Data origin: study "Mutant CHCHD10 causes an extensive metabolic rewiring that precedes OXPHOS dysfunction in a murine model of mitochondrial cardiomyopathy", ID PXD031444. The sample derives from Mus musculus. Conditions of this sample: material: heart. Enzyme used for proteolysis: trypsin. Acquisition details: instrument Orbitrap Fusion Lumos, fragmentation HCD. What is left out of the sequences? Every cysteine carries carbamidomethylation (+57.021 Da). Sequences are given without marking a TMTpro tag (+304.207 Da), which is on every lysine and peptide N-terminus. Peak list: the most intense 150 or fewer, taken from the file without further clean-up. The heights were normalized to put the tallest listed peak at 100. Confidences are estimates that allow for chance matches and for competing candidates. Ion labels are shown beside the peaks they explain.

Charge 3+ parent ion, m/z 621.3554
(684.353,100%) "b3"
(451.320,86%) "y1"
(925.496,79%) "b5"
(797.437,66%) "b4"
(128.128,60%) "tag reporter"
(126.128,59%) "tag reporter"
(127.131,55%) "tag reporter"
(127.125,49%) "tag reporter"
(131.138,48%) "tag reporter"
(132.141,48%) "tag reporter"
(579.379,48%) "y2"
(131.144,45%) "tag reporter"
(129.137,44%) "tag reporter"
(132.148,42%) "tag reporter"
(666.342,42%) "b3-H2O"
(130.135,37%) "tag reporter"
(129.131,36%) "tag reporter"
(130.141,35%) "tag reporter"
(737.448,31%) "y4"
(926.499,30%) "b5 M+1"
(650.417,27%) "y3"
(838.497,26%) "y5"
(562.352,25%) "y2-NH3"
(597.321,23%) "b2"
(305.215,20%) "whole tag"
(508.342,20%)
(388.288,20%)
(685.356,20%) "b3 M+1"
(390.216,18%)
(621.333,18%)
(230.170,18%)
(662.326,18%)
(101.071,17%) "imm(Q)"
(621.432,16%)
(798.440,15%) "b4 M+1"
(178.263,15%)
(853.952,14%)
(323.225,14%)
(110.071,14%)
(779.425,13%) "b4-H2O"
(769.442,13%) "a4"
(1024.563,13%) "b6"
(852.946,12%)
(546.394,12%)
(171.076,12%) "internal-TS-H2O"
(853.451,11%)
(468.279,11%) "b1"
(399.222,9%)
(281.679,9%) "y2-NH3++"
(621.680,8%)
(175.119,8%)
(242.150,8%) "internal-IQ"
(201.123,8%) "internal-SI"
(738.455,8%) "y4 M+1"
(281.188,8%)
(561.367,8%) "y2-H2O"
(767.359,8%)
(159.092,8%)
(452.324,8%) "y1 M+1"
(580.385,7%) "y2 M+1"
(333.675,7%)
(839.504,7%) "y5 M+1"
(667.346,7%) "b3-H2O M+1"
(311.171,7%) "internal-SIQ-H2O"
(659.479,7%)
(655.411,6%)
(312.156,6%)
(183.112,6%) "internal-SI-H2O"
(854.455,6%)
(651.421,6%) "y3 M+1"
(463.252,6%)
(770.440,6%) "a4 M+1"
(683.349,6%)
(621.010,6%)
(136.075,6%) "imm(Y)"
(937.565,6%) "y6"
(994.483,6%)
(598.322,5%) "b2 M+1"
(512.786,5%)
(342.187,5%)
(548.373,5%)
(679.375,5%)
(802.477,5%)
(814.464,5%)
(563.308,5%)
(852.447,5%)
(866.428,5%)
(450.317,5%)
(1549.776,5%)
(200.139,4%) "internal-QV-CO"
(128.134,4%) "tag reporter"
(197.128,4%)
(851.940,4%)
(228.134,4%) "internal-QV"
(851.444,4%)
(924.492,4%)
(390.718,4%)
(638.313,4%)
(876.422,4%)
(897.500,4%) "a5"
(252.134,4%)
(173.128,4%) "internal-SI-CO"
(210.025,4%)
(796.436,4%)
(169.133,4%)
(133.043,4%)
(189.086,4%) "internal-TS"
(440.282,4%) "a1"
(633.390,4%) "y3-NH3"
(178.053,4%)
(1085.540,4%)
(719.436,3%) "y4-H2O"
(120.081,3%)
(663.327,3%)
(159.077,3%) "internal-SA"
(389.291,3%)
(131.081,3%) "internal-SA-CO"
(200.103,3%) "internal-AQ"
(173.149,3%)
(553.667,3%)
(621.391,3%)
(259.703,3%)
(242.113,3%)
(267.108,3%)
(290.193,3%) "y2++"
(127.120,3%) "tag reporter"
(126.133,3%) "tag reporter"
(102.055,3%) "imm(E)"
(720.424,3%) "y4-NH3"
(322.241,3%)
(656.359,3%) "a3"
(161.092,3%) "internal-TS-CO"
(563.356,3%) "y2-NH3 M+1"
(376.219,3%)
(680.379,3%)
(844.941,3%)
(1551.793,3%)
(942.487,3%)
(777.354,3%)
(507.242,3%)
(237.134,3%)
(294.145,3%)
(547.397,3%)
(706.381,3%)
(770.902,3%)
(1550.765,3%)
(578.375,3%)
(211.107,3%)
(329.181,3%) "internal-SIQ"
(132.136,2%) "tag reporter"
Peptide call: YESIQVTSAQK
Probability: 0.99
Elemental formula: C70[13C]14H138N16[15N]4O26; Calculated mass: 1861.0442 Da; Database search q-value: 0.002; Protein's organism: Mus musculus; Neutral mass: 1861.044 Da; Stretches of unproven order: none